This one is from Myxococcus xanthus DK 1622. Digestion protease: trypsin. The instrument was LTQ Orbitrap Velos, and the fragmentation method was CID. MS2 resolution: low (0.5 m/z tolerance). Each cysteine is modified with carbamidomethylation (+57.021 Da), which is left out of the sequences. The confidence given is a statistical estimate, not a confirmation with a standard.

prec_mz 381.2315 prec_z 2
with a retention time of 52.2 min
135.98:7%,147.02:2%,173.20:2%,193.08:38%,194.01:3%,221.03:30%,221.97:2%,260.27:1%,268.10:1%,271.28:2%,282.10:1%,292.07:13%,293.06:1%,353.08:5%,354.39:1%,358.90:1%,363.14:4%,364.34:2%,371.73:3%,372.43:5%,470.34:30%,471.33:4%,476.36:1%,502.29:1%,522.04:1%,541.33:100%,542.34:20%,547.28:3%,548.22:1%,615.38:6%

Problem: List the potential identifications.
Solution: {"GYAPILK": "99%"}

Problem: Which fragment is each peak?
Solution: y1 147.02, y4 470.34, y5 541.33, b2 221.03, b3 292.07, b5 502.29, b6 615.38, a2 193.08, p-H2O++ 372.43, imm Y 135.98, y4 M+1 471.33, y5 M+1 542.34

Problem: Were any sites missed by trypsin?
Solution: Zero missed sites.

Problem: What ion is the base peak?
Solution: The peak at m/z 541.33 is the ion y5, which here means the last 5 residues (APILK), charge 1+.